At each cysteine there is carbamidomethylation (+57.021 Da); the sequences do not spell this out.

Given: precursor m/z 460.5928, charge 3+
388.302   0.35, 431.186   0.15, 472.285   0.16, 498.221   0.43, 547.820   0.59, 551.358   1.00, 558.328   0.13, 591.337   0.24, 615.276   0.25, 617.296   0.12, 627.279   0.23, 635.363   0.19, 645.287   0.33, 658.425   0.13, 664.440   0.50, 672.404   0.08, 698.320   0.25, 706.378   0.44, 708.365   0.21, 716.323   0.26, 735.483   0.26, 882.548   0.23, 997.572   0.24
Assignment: TPSPDFAIYIKK (confidence 0.98)
PTMs: none
Precursor mass error: +5.0 ppm
Intensity explained: 73%
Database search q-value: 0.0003
Observed mass: 1378.757 Da
Residues the ladder does not order: T1-P2, Y9-K12
Annotated peaks:
  551.358 y4
  664.440 y5
  735.483 y6
  882.548 y7
  997.572 y8
  547.820 y9(2+)
  591.337 y10(2+)
  498.221 b5
  645.287 b6
  716.323 b7
  627.279 b6-H2O
  698.320 b7-H2O
  617.296 a6
  615.276 int. PSPDFA

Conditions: Origin (species): Arabidopsis thaliana. Experimental condition: material: rosette leaf, StrepTactin affinity eluate. Digested with trypsin. Spectrometer: Q Exactive.